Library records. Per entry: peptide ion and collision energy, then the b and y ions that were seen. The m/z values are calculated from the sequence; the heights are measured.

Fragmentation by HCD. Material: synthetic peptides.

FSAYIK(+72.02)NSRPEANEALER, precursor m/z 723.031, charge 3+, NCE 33
175.119 Th / 21 = y1
235.108 Th / 20 = b2
306.145 Th / 8 = b3
469.208 Th / 5 = b4
488.283 Th / 6 = y4
592.805 Th / 6 = y10(2+)
617.325 Th / 2 = y5
636.321 Th / 8 = y11(2+)
693.342 Th / 29 = y12(2+)
775.884 Th / 2 = b13(2+)
793.400 Th / 100 = y13(2+)
849.942 Th / 87 = y14(2+)
931.474 Th / 69 = y15(2+)
932.465 Th / 9 = b16(2+)
966.992 Th / 75 = y16(2+)
1010.508 Th / 49 = y17(2+)
1028.501 Th / 21 = y9

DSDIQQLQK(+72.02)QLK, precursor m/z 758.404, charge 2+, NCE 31
147.113 Th / 40 = y1
203.066 Th / 15 = b2
260.197 Th / 17 = y2
318.093 Th / 100 = b3
388.255 Th / 15 = y3
415.261 Th / 6 = y6(2+)
431.177 Th / 24 = b4
543.319 Th / 5 = y8(2+)
559.236 Th / 15 = b5
588.372 Th / 38 = y4
687.294 Th / 13 = b6
716.430 Th / 41 = y5
800.378 Th / 10 = b7
829.514 Th / 39 = y6
928.437 Th / 3 = b8
957.573 Th / 48 = y7
1085.631 Th / 39 = y8
1128.553 Th / 1 = b9
1198.715 Th / 1 = y9

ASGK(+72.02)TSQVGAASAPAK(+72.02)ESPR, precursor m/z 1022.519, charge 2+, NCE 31
159.076 Th / 2 = b2
175.119 Th / 16 = y1
272.172 Th / 4 = y2
359.204 Th / 24 = y3
416.214 Th / 24 = b4
480.243 Th / 2 = b10(2+)
488.246 Th / 17 = y4
517.262 Th / 16 = b5
543.283 Th / 2 = y10(2+)
688.362 Th / 14 = y5
732.352 Th / 7 = b7
759.400 Th / 1 = y6
831.421 Th / 11 = b8
856.452 Th / 81 = y7
914.974 Th / 4 = y17(2+)
927.489 Th / 4 = y8
943.484 Th / 1 = y18(2+)
959.479 Th / 33 = b10
1014.521 Th / 44 = y9
1030.516 Th / 6 = b11
1085.559 Th / 53 = y10
1156.596 Th / 7 = y11
1188.585 Th / 2 = b13
1213.617 Th / 100 = y12
1312.686 Th / 50 = y13
1440.744 Th / 10 = y14
1527.776 Th / 27 = y15
1556.792 Th / 1 = b16
1628.824 Th / 10 = y16

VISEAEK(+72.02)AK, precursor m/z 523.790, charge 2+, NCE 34
147.113 Th / 12 = y1
213.160 Th / 14 = b2
218.150 Th / 8 = y2
300.192 Th / 2 = b3
415.219 Th / 4 = b7(2+)
418.266 Th / 13 = y3
474.256 Th / 2 = y8(2+)
547.309 Th / 6 = y4
618.346 Th / 20 = y5
747.388 Th / 8 = y6
829.430 Th / 7 = b7
834.420 Th / 100 = y7
947.504 Th / 18 = y8

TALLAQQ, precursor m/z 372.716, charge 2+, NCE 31
147.076 Th / 100 = y1
173.092 Th / 72 = b2
275.135 Th / 7 = y2
286.176 Th / 84 = b3
346.172 Th / 4 = y3
399.260 Th / 24 = b4
459.256 Th / 7 = y4
470.297 Th / 16 = b5
572.340 Th / 17 = y5
598.356 Th / 30 = b6

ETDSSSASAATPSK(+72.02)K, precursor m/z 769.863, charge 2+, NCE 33
147.113 Th / 8 = y1
231.098 Th / 12 = b2
346.124 Th / 5 = b3
347.229 Th / 24 = y2
433.157 Th / 3 = b4
434.261 Th / 8 = y3
520.189 Th / 1 = b5
531.314 Th / 100 = y4
632.361 Th / 24 = y5
678.258 Th / 2 = b7
703.398 Th / 21 = y6
765.290 Th / 1 = b8
774.436 Th / 23 = y7
836.327 Th / 1 = b9
861.468 Th / 45 = y8
907.364 Th / 1 = b10
932.505 Th / 22 = y9
1019.537 Th / 31 = y10
1106.569 Th / 19 = y11
1193.601 Th / 10 = y12
1308.628 Th / 14 = y13

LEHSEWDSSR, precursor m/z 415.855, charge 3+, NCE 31
175.119 Th / 67 = y1
190.600 Th / 2 = b3(2+)
232.609 Th / 1 = y4(2+)
243.134 Th / 100 = b2
262.151 Th / 20 = y2
298.637 Th / 1 = b5(2+)
325.648 Th / 1 = y5(2+)
349.183 Th / 73 = y3
380.193 Th / 30 = b3
391.677 Th / 6 = b6(2+)
464.210 Th / 73 = y4
467.225 Th / 3 = b4
492.707 Th / 2 = b8(2+)
502.215 Th / 4 = y8(2+)
566.736 Th / 1 = y9(2+)
596.267 Th / 13 = b5
650.289 Th / 11 = y5
779.332 Th / 1 = y6
782.347 Th / 1 = b6
866.364 Th / 7 = y7
897.374 Th / 1 = b7

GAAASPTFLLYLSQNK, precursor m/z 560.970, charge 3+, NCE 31
129.066 Th / 68 = b2
136.074 Th / 100 = Y immonium
147.113 Th / 25 = y1
200.103 Th / 53 = b3
261.156 Th / 33 = y2
271.140 Th / 13 = b4
358.172 Th / 14 = b5
376.701 Th / 6 = y6(2+)
389.214 Th / 35 = y3
476.246 Th / 72 = y4
556.273 Th / 11 = b7
589.330 Th / 65 = y5
703.341 Th / 20 = b8
752.394 Th / 80 = y6
816.425 Th / 25 = b9
865.478 Th / 65 = y7
929.509 Th / 15 = b10
978.562 Th / 13 = y8
1125.630 Th / 11 = y9
1226.678 Th / 4 = y10

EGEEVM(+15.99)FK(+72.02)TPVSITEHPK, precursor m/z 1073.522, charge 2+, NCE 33
147.113 Th / 10 = y1
187.071 Th / 9 = b2
244.166 Th / 32 = y2
316.114 Th / 16 = b3
381.224 Th / 26 = y3
445.157 Th / 15 = b4
544.225 Th / 5 = b5
611.315 Th / 30 = y5
724.399 Th / 12 = y6
811.431 Th / 23 = y7
910.499 Th / 5 = y8
1007.552 Th / 100 = y9
1038.445 Th / 5 = b8
1108.600 Th / 58 = y10
1308.716 Th / 31 = y11
1455.784 Th / 34 = y12
1602.820 Th / 13 = y13

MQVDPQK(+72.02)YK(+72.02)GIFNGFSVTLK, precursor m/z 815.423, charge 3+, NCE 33
147.113 Th / 36 = y1
260.106 Th / 72 = b2
260.197 Th / 23 = y2
274.176 Th / 17 = y5(2+)
359.175 Th / 16 = b3
361.245 Th / 38 = y3
450.218 Th / 16 = b7(2+)
460.313 Th / 20 = y4
474.202 Th / 41 = b4
547.345 Th / 28 = y5
694.413 Th / 16 = y6
699.313 Th / 18 = b6
751.435 Th / 38 = y7
790.395 Th / 10 = b12(2+)
865.478 Th / 58 = y8
899.429 Th / 54 = b7
1012.546 Th / 98 = y9
1062.492 Th / 32 = b8
1125.630 Th / 17 = y10
1149.577 Th / 5 = b19(2+)
1182.652 Th / 100 = y11
1262.609 Th / 8 = b9
1319.630 Th / 17 = b10
1382.768 Th / 19 = y12
1545.831 Th / 18 = y13

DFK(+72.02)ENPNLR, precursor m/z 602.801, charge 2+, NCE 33
175.119 Th / 27 = y1
263.103 Th / 6 = b2
288.203 Th / 5 = y2
402.246 Th / 2 = y3
463.219 Th / 27 = b3
471.754 Th / 7 = y7(2+)
499.299 Th / 59 = y4
613.342 Th / 65 = y5
742.384 Th / 100 = y6
942.500 Th / 52 = y7

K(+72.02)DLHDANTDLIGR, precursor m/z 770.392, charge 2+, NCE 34
175.119 Th / 47 = y1
232.140 Th / 20 = y2
316.150 Th / 32 = b2
345.224 Th / 4 = y3
429.234 Th / 19 = b3
458.309 Th / 28 = y4
556.278 Th / 44 = y10(2+)
566.293 Th / 13 = b4
573.336 Th / 6 = y5
612.820 Th / 19 = y11(2+)
670.334 Th / 10 = y12(2+)
674.383 Th / 12 = y6
681.320 Th / 16 = b5
752.357 Th / 6 = b6
788.426 Th / 21 = y7
859.463 Th / 48 = y8
974.490 Th / 100 = y9
1082.475 Th / 12 = b9
1111.549 Th / 39 = y10
1224.633 Th / 11 = y11

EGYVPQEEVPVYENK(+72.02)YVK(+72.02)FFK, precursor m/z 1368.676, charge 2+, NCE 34
147.113 Th / 17 = y1
187.071 Th / 26 = b2
294.181 Th / 15 = y2
350.135 Th / 76 = b3
441.250 Th / 30 = y3
641.366 Th / 51 = y4
740.434 Th / 25 = y5
903.497 Th / 29 = y6
1048.497 Th / 20 = b17(2+)
1509.762 Th / 18 = y10
1705.884 Th / 100 = y12

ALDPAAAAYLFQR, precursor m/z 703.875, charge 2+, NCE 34
175.119 Th / 100 = y1
185.128 Th / 28 = b2
726.393 Th / 9 = y5
797.430 Th / 16 = y6
868.468 Th / 22 = y7
939.505 Th / 20 = y8
1010.542 Th / 8 = y9
1107.595 Th / 21 = y10